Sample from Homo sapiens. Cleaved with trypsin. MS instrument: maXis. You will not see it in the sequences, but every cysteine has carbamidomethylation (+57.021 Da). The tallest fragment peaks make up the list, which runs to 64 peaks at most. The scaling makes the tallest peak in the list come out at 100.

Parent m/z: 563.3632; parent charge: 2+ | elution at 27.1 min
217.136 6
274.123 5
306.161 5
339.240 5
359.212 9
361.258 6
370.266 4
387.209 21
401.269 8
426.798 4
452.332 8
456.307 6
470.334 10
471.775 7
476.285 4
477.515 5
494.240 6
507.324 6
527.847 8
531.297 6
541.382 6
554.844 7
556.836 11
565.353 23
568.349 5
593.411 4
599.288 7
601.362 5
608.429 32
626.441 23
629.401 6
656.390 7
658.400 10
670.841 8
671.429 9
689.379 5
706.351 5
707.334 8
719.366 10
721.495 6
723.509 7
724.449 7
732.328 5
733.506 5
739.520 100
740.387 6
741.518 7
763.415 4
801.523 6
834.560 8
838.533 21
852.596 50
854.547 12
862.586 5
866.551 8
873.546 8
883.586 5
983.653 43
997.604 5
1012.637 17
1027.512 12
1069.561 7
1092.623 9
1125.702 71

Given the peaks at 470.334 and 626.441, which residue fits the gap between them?
The gap is 156.107, which matches arginine (R), residue mass 156.101.

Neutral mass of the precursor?
It is 1124.712 Da, since (m/z − 1.00728) × 2 gives that value.

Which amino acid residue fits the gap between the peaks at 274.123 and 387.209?
The residue matching the gap of 113.086 is leucine or isoleucine (L/I), residue mass 113.084.

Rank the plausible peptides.
AAMLIRPLKL, 0.99

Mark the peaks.
274.123	b3
339.240	int(PLK)
359.212	a4
370.266	y6++
387.209	b4
426.798	y7++
470.334	y4
527.847	y9++
554.844	parent-NH3++
626.441	y5
656.390	b6
739.520	y6
852.596	y7
983.653	y8